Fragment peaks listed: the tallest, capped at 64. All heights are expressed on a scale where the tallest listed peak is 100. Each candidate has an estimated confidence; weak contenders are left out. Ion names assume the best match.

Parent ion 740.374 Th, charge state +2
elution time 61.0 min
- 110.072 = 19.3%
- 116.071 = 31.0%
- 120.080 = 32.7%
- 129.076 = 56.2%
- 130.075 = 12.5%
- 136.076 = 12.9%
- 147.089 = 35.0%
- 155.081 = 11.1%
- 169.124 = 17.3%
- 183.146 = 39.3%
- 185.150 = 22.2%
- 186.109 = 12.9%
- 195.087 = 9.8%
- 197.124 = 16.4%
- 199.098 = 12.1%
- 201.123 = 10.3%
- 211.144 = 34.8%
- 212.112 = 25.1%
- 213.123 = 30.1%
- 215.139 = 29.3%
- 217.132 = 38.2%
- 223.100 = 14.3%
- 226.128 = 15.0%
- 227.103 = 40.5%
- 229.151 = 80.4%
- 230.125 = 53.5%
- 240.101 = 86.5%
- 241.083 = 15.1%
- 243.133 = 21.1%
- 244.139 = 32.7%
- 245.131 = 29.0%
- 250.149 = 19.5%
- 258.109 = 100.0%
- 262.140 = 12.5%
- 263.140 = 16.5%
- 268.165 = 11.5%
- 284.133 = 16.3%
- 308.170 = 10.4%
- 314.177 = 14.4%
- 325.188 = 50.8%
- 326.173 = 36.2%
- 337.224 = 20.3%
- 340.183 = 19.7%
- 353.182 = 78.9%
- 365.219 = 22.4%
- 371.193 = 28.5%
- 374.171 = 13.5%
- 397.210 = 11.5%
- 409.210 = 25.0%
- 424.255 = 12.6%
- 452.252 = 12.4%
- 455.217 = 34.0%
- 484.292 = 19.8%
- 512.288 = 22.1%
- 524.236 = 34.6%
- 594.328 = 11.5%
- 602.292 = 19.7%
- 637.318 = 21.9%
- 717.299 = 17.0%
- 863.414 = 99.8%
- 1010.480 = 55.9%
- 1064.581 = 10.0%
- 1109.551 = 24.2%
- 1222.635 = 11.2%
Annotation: 120.08 immonium F | 240.10 b2-H2O | 241.08 b2-NH3 | 258.11 b2 | 262.14 y2 | 353.18 b3-H2O | 371.19 b3 | 374.17 internal-FPE | 409.21 y3 | 452.25 b4-H2O | 455.22 internal-PEID | 524.24 y4 | 637.32 y5 | 863.41 y7 | 1010.48 y8 | 1109.55 y9 | 1222.64 y10
Candidate: EQIVFPEIDFDK
ID confidence: 99%
Theoretical neutral mass: 1478.7293 Da
Matched intensity: 38%
Bonds covered: 8 of 11
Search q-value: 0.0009
Protein's organism: Acinetobacter junii
Observed mass: 1478.733 Da
Residues the ladder does not order: E1-Q2, P6-E7, D11-K12

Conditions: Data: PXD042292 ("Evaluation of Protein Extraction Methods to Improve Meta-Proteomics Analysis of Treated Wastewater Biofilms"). The study compares protein extraction methods for metaproteomics of reclaimed water biofilms. Six methods (B-PER, RIPA, PreOmics, SDS, AllPrep, Urea) were tested on a mixed culture of four bacteria, and the best four were then applied to non-chlorinated and chlorinated treated wastewater effluent biofilms. The digest was prepared with trypsin. Source instrument: Q Exactive HF.